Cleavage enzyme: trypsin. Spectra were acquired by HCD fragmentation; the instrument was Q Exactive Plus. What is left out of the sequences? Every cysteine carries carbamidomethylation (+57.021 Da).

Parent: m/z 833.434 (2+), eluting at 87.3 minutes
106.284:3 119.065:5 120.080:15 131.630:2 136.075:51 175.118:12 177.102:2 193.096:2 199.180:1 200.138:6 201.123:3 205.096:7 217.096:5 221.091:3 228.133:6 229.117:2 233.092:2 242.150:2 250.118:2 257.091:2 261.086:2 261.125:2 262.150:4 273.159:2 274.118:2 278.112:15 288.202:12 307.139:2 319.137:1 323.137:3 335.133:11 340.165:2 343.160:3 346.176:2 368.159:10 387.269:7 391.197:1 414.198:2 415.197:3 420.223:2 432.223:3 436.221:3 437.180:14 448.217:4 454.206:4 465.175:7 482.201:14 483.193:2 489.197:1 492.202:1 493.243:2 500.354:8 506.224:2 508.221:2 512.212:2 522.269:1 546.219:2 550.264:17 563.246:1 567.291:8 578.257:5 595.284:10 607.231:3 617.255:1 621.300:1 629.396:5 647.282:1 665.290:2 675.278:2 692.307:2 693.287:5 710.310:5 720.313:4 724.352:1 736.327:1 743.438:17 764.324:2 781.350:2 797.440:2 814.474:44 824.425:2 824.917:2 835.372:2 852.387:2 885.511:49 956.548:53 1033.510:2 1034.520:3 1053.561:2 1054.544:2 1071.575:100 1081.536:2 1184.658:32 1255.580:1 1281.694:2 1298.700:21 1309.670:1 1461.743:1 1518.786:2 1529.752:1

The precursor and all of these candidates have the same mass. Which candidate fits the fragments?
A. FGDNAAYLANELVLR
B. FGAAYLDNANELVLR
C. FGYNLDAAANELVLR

Candidate C, FGYNLDAAANELVLR. Matched fragment ions of the b and y series: 11 for A, 12 for B and 20 for C.

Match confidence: 0.99
Labelled peaks: y10 at 1071.575, y9 at 956.548, imm(Y) at 136.075, y8 at 885.511, y7 at 814.474, y11 at 1184.658, y12 at 1298.700, y6 at 743.438, imm(F) at 120.080, int. YN at 278.112, b4 at 482.201, y1 at 175.118, y2 at 288.202, int. GYN at 335.133, b5 at 595.284, b3 at 368.159, y4 at 500.354, a5 at 567.291, y3 at 387.269, b2 at 205.096, b4-NH3 at 465.175, int. NL at 228.133, int. NL-CO at 200.138, y5 at 629.396, b5-NH3 at 578.257, b6 at 710.310, b6-NH3 at 693.287, int. GYNL at 448.217, a4 at 454.206, int. NLD at 343.160, int. LD-CO at 201.123, int. GY at 221.091, int. LD at 229.117, y10-NH3 at 1054.544, int. GY-CO at 193.096, precursor-NH3(2+) at 824.917, b7-NH3 at 764.324, y10-H2O at 1053.561, precursor-H2O(2+) at 824.425, a2 at 177.102, b8 at 852.387, y14 at 1518.786, b7 at 781.350, int. YN-CO at 250.118, int. YNLD at 506.224, int. NLDA at 414.198, b6-H2O at 692.307, a3 at 340.165, int. YNL at 391.197